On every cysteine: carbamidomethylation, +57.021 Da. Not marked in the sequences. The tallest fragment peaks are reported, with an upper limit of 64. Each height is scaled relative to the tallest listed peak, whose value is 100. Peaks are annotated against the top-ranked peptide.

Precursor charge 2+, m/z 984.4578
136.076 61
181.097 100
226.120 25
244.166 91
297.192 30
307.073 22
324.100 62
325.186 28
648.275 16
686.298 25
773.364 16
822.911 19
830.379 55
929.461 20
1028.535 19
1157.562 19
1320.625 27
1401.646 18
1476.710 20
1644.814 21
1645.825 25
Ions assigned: imm(Y) (136.076), y2 (244.166), b2 (324.100), int(PAGV) (325.186), b6 (648.275), y7 (773.364), y16++ (822.911), y8 (830.379), y9 (929.461), y10 (1028.535), y11 (1157.562), y12 (1320.625), y14 (1476.710), y16 (1644.814), y16 isotope (1645.825)
Putative IDs:
1) YCPAGVYEVVGVEEGDPK (99%)
Mods: only the fixed ones
Molecular formula: C87H130N20O30S
Calculated monoisotopic mass: 1966.8982 Da
Error: +1.4 ppm
Share of listed intensity explained: 69%
Bonds covered: 9 of 17
Precursor neutral mass: 1966.901 Da

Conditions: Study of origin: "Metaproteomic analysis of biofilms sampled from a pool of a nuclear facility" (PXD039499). Experimental condition: organism: biofilm bacterial community (Sphingomonas, Caulobacter, Acidovorax); material: biofilm scraped from pool wall; setting: storage pool for radioactive materials in a nuclear facility. Proteins were proteolysed with trypsin. Measured on Q Exactive HF.